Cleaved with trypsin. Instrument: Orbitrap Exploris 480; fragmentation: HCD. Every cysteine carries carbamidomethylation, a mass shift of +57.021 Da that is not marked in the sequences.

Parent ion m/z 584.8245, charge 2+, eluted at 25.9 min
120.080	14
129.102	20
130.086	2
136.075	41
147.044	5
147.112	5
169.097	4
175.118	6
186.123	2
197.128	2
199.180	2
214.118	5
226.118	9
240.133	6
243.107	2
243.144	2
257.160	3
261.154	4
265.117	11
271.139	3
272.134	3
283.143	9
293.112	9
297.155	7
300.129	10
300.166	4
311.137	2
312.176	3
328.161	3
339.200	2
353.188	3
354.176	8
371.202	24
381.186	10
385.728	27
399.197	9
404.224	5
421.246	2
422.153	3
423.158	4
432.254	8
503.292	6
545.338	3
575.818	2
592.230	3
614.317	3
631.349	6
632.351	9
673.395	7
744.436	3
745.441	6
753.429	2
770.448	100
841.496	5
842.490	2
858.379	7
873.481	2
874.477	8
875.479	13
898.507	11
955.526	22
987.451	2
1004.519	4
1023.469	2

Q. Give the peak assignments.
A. 175.12 y1; 432.25 y4; 545.34 y5; 673.40 y7; 770.45 y8; 385.73 y8++; 421.25 y9++; 898.51 y10; 955.53 y11; 214.12 b3; 271.14 b4; 328.16 b5; 399.20 b6; 257.16 y2-NH3; 753.43 y8-NH3; 381.19 b6-H2O; 186.12 a3; 243.14 a4; 300.17 a5; 371.20 a6; 575.82 parent-H2O++; 169.10 AP internal; 226.12 GAP internal; 297.16 APGA internal; 339.20 PGAI internal

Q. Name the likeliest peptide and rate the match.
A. GGVGGAPGAIGTVR
P(correct): 0.99

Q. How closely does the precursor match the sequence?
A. Theory gives m/z 584.8253; the error is then -1.3 ppm.

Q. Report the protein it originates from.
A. HECT-type E3 ubiquitin transferase (eel-1, U4PBY0), residues 3158 to 3171.

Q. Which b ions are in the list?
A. b3, b4, b5 and b6.

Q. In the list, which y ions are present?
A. y1, y4, y5, y7, y8, y9, y10 and y11.